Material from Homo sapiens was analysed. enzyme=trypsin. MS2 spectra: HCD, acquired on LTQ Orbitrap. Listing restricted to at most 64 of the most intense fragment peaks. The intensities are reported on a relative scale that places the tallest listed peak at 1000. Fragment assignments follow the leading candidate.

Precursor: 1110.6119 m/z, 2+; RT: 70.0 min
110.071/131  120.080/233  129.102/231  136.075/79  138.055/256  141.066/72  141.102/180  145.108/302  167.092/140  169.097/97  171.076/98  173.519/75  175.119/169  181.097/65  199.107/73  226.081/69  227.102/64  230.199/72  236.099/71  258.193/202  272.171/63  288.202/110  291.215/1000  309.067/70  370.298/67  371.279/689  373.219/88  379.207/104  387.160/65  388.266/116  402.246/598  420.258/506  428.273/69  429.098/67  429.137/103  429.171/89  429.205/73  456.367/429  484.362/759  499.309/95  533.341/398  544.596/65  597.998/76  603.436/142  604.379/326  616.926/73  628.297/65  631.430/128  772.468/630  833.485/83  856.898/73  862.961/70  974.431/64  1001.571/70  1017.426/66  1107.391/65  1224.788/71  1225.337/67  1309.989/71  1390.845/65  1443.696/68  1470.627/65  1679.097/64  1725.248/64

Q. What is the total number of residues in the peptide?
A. 19 amino acid residues.

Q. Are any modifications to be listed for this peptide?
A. Yes - an iTRAQ 4-plex tag on the N-terminus and an iTRAQ 4-plex tag on K19.

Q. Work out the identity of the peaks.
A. y1 at 291.215, y2 at 420.258, y3 at 533.341, y4 at 604.379, y6 at 772.468, y9 at 1001.571, b1 at 258.193, b2 at 371.279, b3 at 484.362, b4 at 631.430, b6 at 833.485, y2-H2O at 402.246, a1 at 230.199, a3 at 456.367, a4 at 603.436, int. PA-CO at 141.102, int. PA at 169.097, int. TP-H2O at 181.097, int. TP at 199.107, int. GNSQ at 387.160, F immonium at 120.080, tag ion at 145.108

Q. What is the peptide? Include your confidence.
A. (+144.10)-LLLFSDGNSQGATPAAIEK(+144.10)
Conf.: high, 99%

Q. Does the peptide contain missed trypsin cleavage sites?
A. No.